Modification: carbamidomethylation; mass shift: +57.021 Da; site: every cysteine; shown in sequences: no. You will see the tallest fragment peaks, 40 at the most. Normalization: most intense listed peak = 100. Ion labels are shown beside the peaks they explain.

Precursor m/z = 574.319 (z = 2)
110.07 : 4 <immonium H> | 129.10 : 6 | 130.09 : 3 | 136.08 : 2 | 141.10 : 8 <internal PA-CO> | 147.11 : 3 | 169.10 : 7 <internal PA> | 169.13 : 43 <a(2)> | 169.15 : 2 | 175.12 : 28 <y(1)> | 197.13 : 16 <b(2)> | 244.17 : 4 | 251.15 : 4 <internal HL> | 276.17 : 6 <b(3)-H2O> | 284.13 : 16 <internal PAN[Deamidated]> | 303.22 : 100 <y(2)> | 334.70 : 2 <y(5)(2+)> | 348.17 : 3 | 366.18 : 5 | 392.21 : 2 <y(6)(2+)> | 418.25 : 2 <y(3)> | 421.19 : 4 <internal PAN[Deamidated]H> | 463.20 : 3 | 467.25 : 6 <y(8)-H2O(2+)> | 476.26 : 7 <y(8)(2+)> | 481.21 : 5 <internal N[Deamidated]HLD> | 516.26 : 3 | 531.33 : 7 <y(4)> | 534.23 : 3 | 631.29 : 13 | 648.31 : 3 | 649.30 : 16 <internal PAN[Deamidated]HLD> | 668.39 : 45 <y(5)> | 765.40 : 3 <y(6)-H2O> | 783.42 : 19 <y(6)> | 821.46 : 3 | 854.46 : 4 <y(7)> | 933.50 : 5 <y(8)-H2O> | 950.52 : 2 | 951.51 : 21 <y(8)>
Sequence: PVPAN[Deamidated]HLDKR - secure
Chemical formula: C50H82N16O15
Calculated mass: 1146.6146 Da
Protein match: DNA replication ATP-dependent helicase/nuclease DNA2 (DNA2, P51530)
Organism: Homo sapiens
Neutral mass: 1146.623 Da
Residues the ladder does not order: P1-V2

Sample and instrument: This one is from Homo sapiens. Fragmentation mode: HCD.